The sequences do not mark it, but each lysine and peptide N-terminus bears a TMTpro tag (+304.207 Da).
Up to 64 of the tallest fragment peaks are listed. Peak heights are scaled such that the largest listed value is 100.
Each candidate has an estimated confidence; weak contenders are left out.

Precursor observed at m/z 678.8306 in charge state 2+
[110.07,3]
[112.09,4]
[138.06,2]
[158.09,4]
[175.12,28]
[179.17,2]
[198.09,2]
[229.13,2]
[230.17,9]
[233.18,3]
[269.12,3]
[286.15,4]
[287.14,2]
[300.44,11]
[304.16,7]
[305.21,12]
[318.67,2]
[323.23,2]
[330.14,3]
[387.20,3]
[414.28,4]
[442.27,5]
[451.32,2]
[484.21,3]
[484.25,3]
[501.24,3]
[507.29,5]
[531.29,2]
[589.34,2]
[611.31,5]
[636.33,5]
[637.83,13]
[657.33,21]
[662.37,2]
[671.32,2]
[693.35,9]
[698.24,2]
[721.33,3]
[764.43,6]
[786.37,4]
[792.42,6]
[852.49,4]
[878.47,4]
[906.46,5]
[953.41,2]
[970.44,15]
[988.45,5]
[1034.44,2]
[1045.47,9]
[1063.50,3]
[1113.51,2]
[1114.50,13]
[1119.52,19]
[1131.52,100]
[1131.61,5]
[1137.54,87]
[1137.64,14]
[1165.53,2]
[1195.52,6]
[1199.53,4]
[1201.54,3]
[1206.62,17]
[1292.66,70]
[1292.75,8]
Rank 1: W[+15.9949]EGVNM[+15.9949]ER
Estimated confidence: low
Measured neutral mass: 1355.647 Da
Peak annotations:
175.12  y(1)
304.16  y(2)
721.33  y(6)
507.29  b(1)
636.33  b(2)
693.35  b(3)
792.42  b(4)
906.46  b(5)
158.09  y(1)-17
286.15  y(2)-18
287.14  y(2)-17
387.20  y(3)-64
501.24  y(4)-64
657.33  y(6)-64
786.37  y(7)-64
764.43  a(4)
878.47  a(5)
112.09  imm(R-17)
305.21  tag ion

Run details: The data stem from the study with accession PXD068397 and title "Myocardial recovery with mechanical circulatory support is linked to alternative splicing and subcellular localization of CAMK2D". Organism of origin: Homo sapiens. The proteins had been digested by trypsin. MS/MS acquired on Q Exactive HF-X. Note that fragments of known charge are reported as if singly charged.